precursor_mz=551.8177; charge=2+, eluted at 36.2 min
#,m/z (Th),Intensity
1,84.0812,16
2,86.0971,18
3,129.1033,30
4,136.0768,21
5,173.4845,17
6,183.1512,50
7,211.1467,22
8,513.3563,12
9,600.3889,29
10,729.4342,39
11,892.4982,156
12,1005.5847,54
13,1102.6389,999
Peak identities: imm K-NH3 84.08; imm L/I 86.10; imm Y 136.08; a2 183.15; b2 211.15; y4 513.36; y5 600.39; y6 729.43; y7 892.50; y8 1005.58; precursor 1102.64
Rank 1: PLYESPRKI 0.99
Modified residues: none
Calculated monoisotopic mass: 1101.6182 Da
Mass error: +2.4 ppm
Intensity explained: 97%
Backbone bonds with an ion: 5 of 8
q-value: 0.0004
Protein match: DNA damage-binding protein 1 (DDB1, Q16531)
Protein positions: 716-724
Residues the ladder does not order: P6-I9

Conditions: Source species: Homo sapiens. Sample details: run type: fraction series; strain: SK-N-MC expressing HLA-A*02:01; material: cells; health: Ewing sarcoma; treatment: untreated; extract: HLA class I peptides (bb7.2 immunoprecipitation); fraction: 6. Peptides analyzed as is, no protease digest. The experiment used Orbitrap Fusion as its mass spectrometer.